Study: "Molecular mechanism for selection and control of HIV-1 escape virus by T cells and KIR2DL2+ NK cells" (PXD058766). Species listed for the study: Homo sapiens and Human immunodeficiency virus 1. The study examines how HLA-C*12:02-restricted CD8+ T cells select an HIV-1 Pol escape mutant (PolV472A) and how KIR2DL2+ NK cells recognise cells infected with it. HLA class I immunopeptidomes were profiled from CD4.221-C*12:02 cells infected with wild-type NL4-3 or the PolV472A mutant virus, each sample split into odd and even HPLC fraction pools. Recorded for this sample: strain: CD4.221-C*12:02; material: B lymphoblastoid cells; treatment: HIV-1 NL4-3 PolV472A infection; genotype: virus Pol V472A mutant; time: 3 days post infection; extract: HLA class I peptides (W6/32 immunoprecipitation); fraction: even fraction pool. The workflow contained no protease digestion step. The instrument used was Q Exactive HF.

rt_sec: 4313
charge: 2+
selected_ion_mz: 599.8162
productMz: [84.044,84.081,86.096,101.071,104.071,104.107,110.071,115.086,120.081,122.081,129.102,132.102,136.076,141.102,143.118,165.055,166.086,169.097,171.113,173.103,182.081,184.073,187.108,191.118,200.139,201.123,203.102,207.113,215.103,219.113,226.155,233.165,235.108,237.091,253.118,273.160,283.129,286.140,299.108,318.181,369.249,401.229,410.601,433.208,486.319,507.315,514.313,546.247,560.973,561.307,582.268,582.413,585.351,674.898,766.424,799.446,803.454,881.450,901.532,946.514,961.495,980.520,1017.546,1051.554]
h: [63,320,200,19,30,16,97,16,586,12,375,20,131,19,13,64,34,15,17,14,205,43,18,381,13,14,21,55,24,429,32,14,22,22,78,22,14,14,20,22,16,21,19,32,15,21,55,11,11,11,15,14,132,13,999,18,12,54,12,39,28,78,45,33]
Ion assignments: {"y1": 182.081, "y2": 253.118, "y6": 766.424, "y7": 881.450, "y8": 980.520, "y9": 1051.554, "b2": 219.113, "b3": 318.181, "b4": 433.208, "b8": 946.514, "b9": 1017.546, "y2-H2O": 235.108, "a2": 191.118, "int AV-CO": 143.118, "int AV": 171.113, "int VD-CO": 187.108, "int VD": 215.103, "int AVD": 286.140, "int PRF": 401.229, "int PRFL": 514.313, "int PRFLA": 585.351, "imm(L/I)": 86.096, "imm(F)": 120.081, "imm(Y)": 136.076}
Likeliest peptide: FAVDPRFLAY
Confidence: 98%
PTMs: none
Elemental formula: C59H83N13O14
Theoretical neutral mass: 1197.6182 Da
Mass error: -0.3 ppm
Matched intensity: 69%
Bond coverage: 6 of 9
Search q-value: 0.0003
Protein match: Chromodomain-helicase-DNA-binding protein 8 (CHD8, Q9HCK8)
Protein positions: 2347-2356
Organism: Homo sapiens
Stretches of unproven order: P5-L8